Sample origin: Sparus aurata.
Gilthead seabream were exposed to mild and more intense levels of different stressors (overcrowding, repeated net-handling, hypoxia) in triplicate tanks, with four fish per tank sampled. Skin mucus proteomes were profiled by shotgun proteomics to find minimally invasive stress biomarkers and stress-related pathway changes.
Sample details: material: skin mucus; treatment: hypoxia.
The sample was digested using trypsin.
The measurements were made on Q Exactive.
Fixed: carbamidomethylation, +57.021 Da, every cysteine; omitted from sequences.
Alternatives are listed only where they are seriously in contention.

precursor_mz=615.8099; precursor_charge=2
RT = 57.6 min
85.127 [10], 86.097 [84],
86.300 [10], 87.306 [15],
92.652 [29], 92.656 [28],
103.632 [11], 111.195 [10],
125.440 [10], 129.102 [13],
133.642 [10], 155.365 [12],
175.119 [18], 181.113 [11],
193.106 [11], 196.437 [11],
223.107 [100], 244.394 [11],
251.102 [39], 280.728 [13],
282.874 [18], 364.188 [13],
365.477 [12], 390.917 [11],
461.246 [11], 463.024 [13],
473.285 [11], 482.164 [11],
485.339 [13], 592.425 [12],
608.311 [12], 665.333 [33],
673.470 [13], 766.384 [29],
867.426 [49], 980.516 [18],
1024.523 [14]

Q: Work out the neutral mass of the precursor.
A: 1229.605 Da. Working: subtract the proton mass 1.00728 from the m/z, then multiply by 2.

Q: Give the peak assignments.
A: {"175.12": "y1 +R", "461.25": "y4 +QAS", "608.31": "y5 +F", "665.33": "y6 +G", "766.38": "y7 +T", "867.43": "y8 +T", "980.52": "y9 +L", "251.10": "b2 +SY", "364.19": "b3 +L", "223.11": "a2", "86.10": "imm. L/I"}

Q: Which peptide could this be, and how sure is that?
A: SYLTTGFQASR (99%)

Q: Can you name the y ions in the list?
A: y1, y4, y5, y6, y7, y8 and y9.